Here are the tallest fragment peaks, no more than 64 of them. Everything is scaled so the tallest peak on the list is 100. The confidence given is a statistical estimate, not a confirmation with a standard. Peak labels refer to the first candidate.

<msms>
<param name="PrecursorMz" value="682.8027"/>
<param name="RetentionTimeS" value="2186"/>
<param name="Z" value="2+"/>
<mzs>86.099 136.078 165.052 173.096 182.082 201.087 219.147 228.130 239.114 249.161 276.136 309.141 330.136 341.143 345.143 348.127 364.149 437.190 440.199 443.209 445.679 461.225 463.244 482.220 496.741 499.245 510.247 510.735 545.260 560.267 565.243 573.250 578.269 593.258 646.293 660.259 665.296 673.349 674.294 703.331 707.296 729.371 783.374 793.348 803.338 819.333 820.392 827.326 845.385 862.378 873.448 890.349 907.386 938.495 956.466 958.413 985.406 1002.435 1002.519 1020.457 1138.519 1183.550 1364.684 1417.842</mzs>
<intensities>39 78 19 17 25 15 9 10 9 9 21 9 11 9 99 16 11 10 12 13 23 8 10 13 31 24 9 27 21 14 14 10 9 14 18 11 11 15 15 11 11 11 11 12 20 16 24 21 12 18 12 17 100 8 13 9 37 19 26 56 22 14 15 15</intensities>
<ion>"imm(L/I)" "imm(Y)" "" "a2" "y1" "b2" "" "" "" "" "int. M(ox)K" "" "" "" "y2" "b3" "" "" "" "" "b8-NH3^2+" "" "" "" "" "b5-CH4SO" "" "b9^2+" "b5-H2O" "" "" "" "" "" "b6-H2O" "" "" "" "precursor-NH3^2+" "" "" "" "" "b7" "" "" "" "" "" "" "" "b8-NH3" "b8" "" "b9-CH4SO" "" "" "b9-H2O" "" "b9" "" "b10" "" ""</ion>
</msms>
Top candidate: AEM(ox)KSTENLYY 99%
PTMs: oxidation on M3
Share of listed intensity explained: 53%
Bonds covered: 6 of 10
Protein: 5'-3' DNA helicase ZGRF1 (ZGRF1, Q86YA3)
Species: Homo sapiens

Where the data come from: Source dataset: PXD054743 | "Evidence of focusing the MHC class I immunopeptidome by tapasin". Sample source (organism): Homo sapiens. Experimental condition: strain: LCL 721.220; material: B-lymphoblast cell line; genotype: HLA-B*44:05 W147A mutant with tapasin; extract: MHC class I immunoaffinity purified peptides, acid eluted; fraction: 3. Digestion protocol: none (no protease). Which instrument? TripleTOF 5600.